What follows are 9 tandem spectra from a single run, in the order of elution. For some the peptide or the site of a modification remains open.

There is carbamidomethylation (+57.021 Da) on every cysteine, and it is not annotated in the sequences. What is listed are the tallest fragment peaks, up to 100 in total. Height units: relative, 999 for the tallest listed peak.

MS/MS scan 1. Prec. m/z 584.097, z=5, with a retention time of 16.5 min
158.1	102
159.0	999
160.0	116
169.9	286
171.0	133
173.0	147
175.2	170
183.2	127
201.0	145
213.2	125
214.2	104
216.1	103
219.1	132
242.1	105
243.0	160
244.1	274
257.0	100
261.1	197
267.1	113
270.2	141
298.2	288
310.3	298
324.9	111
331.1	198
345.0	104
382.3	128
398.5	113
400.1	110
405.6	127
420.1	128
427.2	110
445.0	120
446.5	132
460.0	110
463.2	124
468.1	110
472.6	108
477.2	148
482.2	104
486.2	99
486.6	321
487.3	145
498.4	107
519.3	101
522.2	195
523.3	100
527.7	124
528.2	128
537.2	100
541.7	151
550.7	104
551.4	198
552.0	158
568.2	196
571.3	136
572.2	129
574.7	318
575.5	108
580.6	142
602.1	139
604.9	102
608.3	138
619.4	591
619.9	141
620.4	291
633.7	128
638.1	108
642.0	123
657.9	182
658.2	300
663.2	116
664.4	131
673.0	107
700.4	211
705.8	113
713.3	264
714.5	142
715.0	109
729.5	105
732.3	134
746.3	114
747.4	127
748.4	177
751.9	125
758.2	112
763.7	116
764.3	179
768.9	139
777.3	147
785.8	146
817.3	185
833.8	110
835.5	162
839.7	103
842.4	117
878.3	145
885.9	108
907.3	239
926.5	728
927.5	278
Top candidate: WKSGWEENKSLQQVDEHSKPPHLR via the M+1 peak
Certainty: very high, 99%
Assigned peaks: 159.0 [Imm-W], 175.2 [y1+], 486.6 [y8++], 522.2 [y4+], 619.4 [y5+], 747.4 [y6+], 885.9 [y15++]

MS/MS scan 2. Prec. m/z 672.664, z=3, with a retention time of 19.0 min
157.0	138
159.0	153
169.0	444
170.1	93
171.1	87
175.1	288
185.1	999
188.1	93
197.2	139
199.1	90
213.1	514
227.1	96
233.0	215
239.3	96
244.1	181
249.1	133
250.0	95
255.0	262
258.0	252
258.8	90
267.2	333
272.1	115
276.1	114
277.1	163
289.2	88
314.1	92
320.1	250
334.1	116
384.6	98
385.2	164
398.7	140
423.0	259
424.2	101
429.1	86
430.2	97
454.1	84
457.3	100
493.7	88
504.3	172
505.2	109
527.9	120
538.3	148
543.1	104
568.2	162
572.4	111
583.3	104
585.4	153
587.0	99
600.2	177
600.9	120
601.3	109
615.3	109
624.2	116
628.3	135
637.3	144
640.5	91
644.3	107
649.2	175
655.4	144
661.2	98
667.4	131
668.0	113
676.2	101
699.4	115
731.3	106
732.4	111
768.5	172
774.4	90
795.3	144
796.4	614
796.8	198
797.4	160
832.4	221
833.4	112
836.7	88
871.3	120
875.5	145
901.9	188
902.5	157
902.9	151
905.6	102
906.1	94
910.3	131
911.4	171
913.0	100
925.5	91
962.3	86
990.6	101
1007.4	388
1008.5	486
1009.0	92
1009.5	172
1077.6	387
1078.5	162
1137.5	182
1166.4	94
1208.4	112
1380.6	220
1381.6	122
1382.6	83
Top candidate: LVPVERNAEPDEQDFEK via the M+1 peak
Certainty: very high, 99%
Assigned peaks: 185.1 [a2+], 213.1 [b2+], 276.1 [y2+], 423.0 [y3+], 424.2 [y3+ isotope], 504.3 [y8++], 538.3 [y4+ or b5+], 649.2 [y5-NH3+], 661.2 [y11++], 795.3 [y6+], 796.4 [b14++], 901.9 [y15++], 910.3 [y7+], 1007.4 [y8+], 1008.5 [b9+]

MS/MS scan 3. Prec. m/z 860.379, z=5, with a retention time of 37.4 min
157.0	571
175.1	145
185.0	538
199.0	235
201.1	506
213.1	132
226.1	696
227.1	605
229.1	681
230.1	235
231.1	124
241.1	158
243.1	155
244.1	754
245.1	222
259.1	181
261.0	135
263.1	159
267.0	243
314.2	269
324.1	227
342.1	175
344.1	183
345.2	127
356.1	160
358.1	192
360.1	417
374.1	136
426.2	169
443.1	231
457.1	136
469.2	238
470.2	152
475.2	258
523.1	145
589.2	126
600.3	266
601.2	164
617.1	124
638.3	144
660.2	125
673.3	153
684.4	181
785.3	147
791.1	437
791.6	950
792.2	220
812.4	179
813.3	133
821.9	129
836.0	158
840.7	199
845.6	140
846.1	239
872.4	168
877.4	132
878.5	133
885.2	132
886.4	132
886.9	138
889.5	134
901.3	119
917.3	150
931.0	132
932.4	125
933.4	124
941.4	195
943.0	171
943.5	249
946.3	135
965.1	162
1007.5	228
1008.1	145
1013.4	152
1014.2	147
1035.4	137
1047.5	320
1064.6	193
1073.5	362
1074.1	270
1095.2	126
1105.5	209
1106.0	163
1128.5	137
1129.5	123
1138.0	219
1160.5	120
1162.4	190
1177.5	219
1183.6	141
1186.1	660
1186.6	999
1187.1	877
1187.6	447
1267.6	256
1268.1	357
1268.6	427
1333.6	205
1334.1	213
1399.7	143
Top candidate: ALEETEEDNEEDPMMYPEMELESDKENKEQSQPKPK via the M+1 peak
Certainty: very high, 98%
Assigned peaks: 157.0 [a2+], 185.0 [b2+], 226.1 [y2-H2O+], 244.1 [y2+], 314.2 [b3+], 443.1 [b4+], 469.2 [y4+], 673.3 [b6+], 684.4 [y6+], 791.1 [y20+++], 812.4 [y7+], 917.3 [b8+], 941.4 [y8+], 1013.4 [b9-H2O+], 1073.5 [y18++], 1160.5 [b10+], 1183.6 [y10+], 1186.1 [y20++], 1268.1 [y21++]

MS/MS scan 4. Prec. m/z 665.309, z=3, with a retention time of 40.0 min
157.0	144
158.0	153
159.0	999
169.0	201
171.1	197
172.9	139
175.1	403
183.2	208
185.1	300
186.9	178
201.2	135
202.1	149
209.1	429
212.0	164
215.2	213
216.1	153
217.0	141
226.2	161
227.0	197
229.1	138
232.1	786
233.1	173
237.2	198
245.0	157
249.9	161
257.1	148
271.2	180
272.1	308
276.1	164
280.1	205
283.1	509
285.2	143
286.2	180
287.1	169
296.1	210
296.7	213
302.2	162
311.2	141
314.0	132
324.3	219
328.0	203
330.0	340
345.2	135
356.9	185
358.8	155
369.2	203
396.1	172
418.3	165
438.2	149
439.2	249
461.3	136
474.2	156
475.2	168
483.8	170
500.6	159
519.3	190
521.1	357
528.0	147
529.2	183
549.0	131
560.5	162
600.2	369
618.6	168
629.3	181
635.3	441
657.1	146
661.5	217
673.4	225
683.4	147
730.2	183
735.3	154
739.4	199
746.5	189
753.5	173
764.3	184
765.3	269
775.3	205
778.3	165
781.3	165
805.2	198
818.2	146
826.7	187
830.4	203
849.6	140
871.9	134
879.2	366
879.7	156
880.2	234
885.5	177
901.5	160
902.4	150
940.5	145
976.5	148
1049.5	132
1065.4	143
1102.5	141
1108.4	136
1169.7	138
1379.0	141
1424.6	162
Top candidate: YFYKGGLVWDENSSDGR via the M+1 peak
Certainty: very high, 99%
Assigned peaks: 158.0 [y1-NH3+], 159.0 [Imm-W], 175.1 [y1+], 232.1 [y2+], 283.1 [a2+], 311.2 [b2+], 330.0 [b5++ or y3-NH3+], 358.8 [b6++], 474.2 [b3+], 521.1 [y5+], 635.3 [y6+], 764.3 [y7+], 879.2 [y8+], 1065.4 [y9+]

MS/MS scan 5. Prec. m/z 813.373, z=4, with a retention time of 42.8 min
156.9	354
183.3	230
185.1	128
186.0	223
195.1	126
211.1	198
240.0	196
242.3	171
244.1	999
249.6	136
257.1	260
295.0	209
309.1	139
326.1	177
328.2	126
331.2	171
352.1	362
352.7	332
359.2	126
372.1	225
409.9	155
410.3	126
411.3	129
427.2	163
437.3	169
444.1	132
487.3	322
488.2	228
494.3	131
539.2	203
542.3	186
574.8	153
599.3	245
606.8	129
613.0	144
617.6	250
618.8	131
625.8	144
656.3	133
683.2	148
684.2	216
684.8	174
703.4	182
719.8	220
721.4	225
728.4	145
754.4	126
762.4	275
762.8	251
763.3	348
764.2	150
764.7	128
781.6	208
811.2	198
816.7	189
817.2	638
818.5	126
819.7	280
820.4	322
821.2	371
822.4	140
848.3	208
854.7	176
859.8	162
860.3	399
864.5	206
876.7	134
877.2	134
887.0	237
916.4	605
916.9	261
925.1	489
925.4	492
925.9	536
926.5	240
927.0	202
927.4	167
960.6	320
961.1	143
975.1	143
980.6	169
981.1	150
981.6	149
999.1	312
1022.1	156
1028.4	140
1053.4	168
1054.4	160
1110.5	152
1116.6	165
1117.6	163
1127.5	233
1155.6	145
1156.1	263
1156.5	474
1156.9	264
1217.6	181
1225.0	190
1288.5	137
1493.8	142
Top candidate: AGQDMGLEHGFEKPLDSAMSAEEDTDVRGR via the M+2 peak
Certainty: very high, 99%
Assigned peaks: 244.1 [y4++], 257.1 [b3+], 352.1 [y6++], 372.1 [b4+], 409.9 [y7++], 487.3 [y4+], 542.3 [b6-H2O+], 656.3 [b7-NH3+], 703.4 [y6+], 818.5 [y7+], 819.7 [y15++], 876.7 [y16++], 916.4 [y25+++], 925.4 [y17++], 999.1 [b19-H2O++], 1053.4 [y19++], 1127.5 [y20++], 1155.6 [y21++], 1217.6 [y11-NH3+], 1288.5 [y23++]

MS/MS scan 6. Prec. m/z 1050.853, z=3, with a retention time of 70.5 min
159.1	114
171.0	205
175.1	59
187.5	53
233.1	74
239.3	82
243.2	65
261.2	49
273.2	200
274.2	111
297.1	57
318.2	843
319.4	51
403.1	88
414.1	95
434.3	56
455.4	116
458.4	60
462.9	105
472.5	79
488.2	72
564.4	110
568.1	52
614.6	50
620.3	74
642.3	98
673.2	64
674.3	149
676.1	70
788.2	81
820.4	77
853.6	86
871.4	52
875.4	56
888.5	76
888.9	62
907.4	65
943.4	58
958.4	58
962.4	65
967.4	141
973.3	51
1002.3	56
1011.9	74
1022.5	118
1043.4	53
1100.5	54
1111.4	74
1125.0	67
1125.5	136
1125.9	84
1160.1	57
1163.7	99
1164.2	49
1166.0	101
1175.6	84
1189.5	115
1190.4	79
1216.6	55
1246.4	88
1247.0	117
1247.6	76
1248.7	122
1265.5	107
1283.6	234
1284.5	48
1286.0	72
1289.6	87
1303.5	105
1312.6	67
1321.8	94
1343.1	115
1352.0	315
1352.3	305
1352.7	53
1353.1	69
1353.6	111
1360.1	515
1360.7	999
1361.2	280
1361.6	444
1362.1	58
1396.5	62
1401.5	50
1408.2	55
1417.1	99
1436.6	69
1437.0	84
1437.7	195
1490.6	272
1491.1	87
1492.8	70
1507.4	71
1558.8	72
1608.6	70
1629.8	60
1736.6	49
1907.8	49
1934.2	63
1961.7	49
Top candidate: GLFLPEDENLREKGDWSQFTLWQQGR via the M+1 peak
Certainty: high, 95%
Assigned peaks: 159.1 [Imm-W], 171.0 [b2+], 175.1 [y1+], 318.2 [b3+], 488.2 [y4+], 674.3 [y5+], 871.4 [y7-NH3+], 888.5 [y7+], 1100.5 [a10+], 1111.4 [b10-NH3+], 1125.5 [y18++], 1163.7 [y9+], 1189.5 [y19++], 1247.0 [y20++], 1360.1 [y22++], 1417.1 [y23++], 1436.6 [y11+], 1490.6 [y24++], 1608.6 [y13+]

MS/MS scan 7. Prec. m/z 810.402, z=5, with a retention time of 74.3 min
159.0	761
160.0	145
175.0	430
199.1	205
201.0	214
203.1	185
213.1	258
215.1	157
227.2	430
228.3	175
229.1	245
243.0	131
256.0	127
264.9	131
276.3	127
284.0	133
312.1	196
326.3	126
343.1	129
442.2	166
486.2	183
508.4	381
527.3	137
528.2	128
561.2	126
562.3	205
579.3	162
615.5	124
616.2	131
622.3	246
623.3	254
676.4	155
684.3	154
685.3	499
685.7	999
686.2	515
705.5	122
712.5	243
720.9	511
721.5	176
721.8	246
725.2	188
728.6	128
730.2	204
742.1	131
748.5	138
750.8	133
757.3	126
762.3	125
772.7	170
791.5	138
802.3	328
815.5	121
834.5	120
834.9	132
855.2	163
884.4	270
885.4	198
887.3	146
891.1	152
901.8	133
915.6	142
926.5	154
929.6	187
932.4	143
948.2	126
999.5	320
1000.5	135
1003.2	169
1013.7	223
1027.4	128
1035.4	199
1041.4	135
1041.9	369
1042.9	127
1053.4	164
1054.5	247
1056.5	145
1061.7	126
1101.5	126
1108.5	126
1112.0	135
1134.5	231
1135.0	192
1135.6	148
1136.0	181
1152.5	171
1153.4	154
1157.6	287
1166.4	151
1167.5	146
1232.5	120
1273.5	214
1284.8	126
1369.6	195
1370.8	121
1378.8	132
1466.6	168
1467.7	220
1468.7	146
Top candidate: ESHLLNDEDLTQAKPIYGGWLLLAPDGTDFDNPVHR via the M+1 peak
Certainty: low, 50%
Not ruled out: ESHLLNDEDLTQ[Deamidated]AKPIYGGWLLLAPDGTDFDNPVHR [very low, 10%]; ESHLLNDEDLTQAKPIYGGWLLLAPDGTDFDN[Deamidated]PVHR [very low, 10%]
Assigned peaks, assuming the first: 159.0 [Imm-W], 175.0 [y1+], 199.1 [b2-H2O+], 312.1 [y2+], 326.3 [a3+], 508.4 [y4+], 527.3 [b9++], 562.3 [b5-H2O+], 622.3 [y5+], 685.7 [y12++], 720.9 [y13++], 884.4 [y7+], 999.5 [y8+], 1000.5 [y8+ isotope], 1035.4 [b9-H2O+], 1041.9 [b19++], 1053.4 [b9+], 1134.5 [b20++], 1157.6 [y10+], 1166.4 [b10+], 1369.6 [y12+], 1370.8 [y12+ isotope], 1466.6 [b13+]

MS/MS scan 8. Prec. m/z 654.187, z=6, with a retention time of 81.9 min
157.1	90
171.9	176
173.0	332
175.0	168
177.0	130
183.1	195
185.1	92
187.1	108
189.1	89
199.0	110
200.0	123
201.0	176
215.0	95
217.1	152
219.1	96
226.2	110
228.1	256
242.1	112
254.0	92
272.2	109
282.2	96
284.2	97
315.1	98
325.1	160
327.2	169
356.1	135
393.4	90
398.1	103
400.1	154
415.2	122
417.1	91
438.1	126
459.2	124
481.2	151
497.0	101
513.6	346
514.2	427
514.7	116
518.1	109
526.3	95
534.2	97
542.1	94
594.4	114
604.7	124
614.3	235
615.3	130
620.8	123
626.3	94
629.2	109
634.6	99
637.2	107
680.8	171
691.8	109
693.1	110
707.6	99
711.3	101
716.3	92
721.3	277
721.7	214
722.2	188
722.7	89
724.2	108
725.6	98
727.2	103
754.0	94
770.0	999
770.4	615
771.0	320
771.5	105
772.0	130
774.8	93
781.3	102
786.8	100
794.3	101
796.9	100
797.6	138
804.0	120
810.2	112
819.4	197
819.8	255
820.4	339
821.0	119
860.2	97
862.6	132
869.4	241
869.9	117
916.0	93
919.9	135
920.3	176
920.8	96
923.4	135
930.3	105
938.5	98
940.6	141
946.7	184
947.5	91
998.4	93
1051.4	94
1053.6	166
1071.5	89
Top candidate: VGSAADIPINISETDLSLLTATVVPPSGREEPCLLKR via the M+1 peak
Certainty: high, 90%
Assigned peaks: 157.1 [b2+ or y1-H2O+], 175.0 [y1+], 226.2 [b3-H2O+], 315.1 [b4+], 614.3 [b7+], 711.3 [b8+], 770.0 [y13++], 938.5 [b10+], 1051.4 [b11+]

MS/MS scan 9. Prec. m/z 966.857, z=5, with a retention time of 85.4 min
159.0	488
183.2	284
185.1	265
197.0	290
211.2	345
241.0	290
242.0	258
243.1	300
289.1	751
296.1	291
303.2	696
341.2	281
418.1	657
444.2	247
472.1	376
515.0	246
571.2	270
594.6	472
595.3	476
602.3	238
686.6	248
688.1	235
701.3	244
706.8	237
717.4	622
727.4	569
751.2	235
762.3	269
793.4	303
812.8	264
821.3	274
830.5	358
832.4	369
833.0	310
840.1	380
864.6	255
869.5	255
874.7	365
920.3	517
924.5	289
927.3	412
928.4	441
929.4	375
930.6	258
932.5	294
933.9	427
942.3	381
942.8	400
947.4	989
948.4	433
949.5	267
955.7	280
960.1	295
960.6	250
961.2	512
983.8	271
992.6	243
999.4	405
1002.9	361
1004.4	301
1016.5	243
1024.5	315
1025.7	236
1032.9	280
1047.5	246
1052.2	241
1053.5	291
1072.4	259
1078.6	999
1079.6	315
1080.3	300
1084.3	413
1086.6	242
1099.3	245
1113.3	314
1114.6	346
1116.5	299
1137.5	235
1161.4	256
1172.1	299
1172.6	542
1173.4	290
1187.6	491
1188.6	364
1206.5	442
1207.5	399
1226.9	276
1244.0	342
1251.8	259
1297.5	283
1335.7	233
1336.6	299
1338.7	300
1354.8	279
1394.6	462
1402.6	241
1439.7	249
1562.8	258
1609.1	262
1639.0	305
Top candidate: KPKPEFPVYTPLETTYIQSYDHGTSIEEIEEQMDDWLENR via the M+2 peak
Certainty: moderate, 80%
Assigned peaks: 159.0 [Imm-W], 289.1 [y2+], 418.1 [y3+], 717.4 [y5+], 727.4 [b6+], 832.4 [y6+], 942.3 [y23+++], 947.4 [y7+], 948.4 [y7+ isotope], 1078.6 [y8+], 1079.6 [y8+ isotope], 1086.6 [b9+], 1187.6 [b10+], 1188.6 [b10+ isotope], 1206.5 [y9+], 1207.5 [y9+ isotope], 1335.7 [y10+ or y33+++]

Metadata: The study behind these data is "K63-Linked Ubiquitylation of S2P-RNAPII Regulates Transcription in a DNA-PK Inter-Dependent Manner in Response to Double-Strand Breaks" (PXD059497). The sample is from Homo sapiens. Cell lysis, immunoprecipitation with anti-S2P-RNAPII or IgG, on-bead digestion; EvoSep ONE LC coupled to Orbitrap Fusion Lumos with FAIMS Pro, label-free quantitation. The sample: strain: U2OS; material: cell lysate immunoprecipitate; treatment: neocarzinostatin; time: 30 min; antibody: S2P-RNAPII; extract: immunoprecipitation, on-bead digestion. The proteins underwent trypsin digestion. Acquisition: HCD on Orbitrap Fusion Lumos. The fragment scans are low resolution (about ±0.5 m/z).